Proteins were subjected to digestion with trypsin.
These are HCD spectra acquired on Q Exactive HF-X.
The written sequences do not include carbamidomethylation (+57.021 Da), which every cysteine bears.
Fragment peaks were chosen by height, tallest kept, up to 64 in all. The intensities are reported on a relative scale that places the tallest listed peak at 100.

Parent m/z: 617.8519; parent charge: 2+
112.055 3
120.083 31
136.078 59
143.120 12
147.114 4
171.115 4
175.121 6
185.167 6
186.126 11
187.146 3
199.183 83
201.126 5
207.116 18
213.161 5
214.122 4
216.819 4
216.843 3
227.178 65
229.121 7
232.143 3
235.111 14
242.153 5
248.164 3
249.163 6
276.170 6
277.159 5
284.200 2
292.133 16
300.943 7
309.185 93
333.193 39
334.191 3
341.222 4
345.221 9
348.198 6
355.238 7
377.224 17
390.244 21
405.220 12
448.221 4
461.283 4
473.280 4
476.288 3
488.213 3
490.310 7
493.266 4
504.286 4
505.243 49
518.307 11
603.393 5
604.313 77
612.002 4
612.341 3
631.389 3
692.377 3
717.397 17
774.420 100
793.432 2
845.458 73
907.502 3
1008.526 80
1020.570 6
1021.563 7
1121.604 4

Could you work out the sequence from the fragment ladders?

Neutral precursor mass: 1233.689 Da, from m/z 617.8519 at charge 2+.

With water plus a proton (19.018) as the starting point, the y ladder from the C-terminus reads:
y1 175.121: +156.103 = R
y2 232.143: +57.022 = G
y3 333.193: +101.050 = T
y4 448.221: +115.028 = D
y5 505.243: +57.022 = G
y6 604.313: +99.070 = V
y7 717.397: +113.084 = L/I
y8 774.420: +57.023 = G
y9 845.458: +71.038 = A
y10 1008.526: +163.068 = Y
y11 1121.604: +113.078 = L/I
Delta mass, final y ion to intact peptide (MH+): 113.09 = L/I

From the N-terminus, the b series, with one proton (1.007) as its origin:
b2 227.178: +226.171 = a mass that would fit L/I + L/I
b3 390.244: +163.066 = Y
b4 461.283: +71.039 = A
b5 518.307: +57.024 = G
b6 631.389: +113.082 = L/I

The matching peptide is LLYAGIVGDTGR; 1233.672 Da is its calculated mass. Caveat: nothing in these steps tells L from I.

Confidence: near certain, 99%
Labelled peaks:
136.078  imm Y
143.120  int GI-CO
171.115  int GI
175.121  y1
185.167  int IV-CO
199.183  a2
207.116  int YA-CO
213.161  int IV
227.178  b2
232.143  y2
235.111  int YA
242.153  int AGI
249.163  int LY-CO
277.159  int LY
292.133  int YAG
333.193  y3
341.222  int AGIV
348.198  int LYA
390.244  b3
405.220  int LYAG
448.221  y4
461.283  b4
488.213  y5-NH3
490.310  a5
505.243  y5
518.307  b5
603.393  a6
604.313  y6
631.389  b6
717.397  y7
774.420  y8
845.458  y9
1008.526  y10
1121.604  y11